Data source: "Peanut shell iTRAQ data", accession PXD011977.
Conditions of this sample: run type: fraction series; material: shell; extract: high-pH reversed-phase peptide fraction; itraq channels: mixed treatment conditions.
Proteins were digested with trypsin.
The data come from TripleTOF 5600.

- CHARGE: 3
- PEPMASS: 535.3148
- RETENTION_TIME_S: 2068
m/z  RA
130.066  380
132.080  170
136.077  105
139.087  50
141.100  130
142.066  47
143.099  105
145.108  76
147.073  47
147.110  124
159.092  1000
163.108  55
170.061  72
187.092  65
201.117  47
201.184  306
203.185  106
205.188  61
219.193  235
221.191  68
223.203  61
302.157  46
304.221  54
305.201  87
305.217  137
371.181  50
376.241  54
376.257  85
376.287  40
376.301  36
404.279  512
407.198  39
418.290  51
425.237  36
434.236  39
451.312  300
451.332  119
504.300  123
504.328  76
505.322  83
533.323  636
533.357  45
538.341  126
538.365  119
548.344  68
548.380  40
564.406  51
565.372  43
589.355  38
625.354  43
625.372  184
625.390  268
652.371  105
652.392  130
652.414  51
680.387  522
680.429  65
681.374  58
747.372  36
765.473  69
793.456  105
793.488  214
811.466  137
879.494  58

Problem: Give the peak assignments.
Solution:
m/z 159.09: W immonium
m/z 533.32: b2
m/z 680.39: b3
m/z 404.28: b1
m/z 451.31: y1
m/z 625.39: y3
m/z 793.49: b4
m/z 811.47: y4
m/z 652.39: a3
m/z 538.34: y2
m/z 793.46: y4-H2O
m/z 505.32: a2
m/z 376.29: a1

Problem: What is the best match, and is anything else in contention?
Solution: [iTRAQ8plex]-VEFLWSSK[iTRAQ8plex] (almost certain)

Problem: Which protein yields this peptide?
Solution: tyrosine--tRNA ligase (Ahy_A02g005636, A0A445E7G1), residues 135 to 142.

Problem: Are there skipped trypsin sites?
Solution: None present.

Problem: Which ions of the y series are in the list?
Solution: y1, y2, y3 and y4.